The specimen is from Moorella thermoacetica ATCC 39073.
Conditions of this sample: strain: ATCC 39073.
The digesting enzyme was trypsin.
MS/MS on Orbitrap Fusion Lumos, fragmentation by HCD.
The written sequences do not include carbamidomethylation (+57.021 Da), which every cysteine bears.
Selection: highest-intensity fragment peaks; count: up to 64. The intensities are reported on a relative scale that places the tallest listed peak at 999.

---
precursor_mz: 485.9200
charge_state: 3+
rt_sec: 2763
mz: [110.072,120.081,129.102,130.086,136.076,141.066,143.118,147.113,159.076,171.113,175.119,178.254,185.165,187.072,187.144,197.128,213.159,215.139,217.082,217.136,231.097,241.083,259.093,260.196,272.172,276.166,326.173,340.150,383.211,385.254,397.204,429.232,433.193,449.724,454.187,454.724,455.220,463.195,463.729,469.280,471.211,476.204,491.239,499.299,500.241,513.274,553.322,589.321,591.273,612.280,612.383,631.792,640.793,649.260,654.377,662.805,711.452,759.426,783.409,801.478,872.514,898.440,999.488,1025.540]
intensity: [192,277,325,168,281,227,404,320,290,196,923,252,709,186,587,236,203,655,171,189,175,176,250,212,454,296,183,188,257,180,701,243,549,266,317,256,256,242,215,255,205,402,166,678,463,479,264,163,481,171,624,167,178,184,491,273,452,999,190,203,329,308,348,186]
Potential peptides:
- GEMLPAHAYPELK | 50%
Neutral mass: 1454.738 Da
Peak annotations: y9++ at 513.274, y1-H2O+ at 129.102, y1+ at 147.113, a2+ at 159.076, Y immonium at 136.076, y7++ at 429.232, y2+ at 260.196, H immonium at 110.072, y9+ at 1025.540, b2+ at 187.072, y1-NH3+ at 130.086